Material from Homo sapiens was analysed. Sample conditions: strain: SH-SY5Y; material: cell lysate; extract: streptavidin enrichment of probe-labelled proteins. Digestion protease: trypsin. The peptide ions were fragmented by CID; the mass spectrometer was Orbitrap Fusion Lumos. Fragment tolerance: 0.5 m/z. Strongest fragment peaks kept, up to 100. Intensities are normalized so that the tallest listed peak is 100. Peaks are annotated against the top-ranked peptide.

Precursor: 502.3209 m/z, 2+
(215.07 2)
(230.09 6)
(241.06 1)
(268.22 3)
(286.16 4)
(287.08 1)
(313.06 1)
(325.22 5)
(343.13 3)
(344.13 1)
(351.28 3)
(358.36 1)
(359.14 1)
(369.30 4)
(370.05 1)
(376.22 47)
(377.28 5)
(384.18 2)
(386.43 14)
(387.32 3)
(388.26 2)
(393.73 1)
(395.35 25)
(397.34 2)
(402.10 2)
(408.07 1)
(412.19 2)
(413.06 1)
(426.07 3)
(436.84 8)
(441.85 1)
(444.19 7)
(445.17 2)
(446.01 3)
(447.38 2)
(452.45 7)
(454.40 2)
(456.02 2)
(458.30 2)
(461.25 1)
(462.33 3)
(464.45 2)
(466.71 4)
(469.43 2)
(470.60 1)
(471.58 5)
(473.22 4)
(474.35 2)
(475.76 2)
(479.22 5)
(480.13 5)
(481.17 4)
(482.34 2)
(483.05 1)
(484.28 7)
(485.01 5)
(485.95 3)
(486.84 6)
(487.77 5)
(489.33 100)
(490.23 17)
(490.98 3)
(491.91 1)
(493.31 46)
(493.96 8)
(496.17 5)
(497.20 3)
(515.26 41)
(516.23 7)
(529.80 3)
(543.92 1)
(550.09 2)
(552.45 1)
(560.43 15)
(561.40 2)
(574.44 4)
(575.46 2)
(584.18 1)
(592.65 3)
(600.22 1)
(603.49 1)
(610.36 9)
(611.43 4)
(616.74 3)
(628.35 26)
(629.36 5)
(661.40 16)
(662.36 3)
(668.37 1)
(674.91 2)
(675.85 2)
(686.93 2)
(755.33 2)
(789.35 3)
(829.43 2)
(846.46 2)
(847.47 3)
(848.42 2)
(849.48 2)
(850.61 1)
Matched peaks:
376.22: y1 +K(tmt)
489.33: y2 +L
560.43: y3 +A
661.40: y4 +T
395.35: y5++ +Q
215.07: b2 +IT
343.13: b3 +Q
444.19: b4 +T
515.26: b5 +A
628.35: b6 +L
386.43: y5-H2O++
325.22: b3-H2O
610.36: b6-H2O
493.31: p-H2O++
377.28: y1 iso1
445.17: b4 iso1
490.23: y2 iso1
516.23: b5 iso1
561.40: y3 iso1
611.43: b6-H2O iso1
629.36: b6 iso1
662.36: y4 iso1
Peptide: ITQTALK(tmt) (0.99)
Molecular formula: C42[13C]4H83N10[15N]O13 | Monoisotopic mass: 1002.6276 Da | Mass error: -0.4 ppm | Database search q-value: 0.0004 | Protein: Lysophosphatidylcholine acyltransferase 2 (LPCAT2, Q7L5N7) | Species: Homo sapiens | Neutral mass: 1002.627 Da | Order not shown by the fragments: I1-T2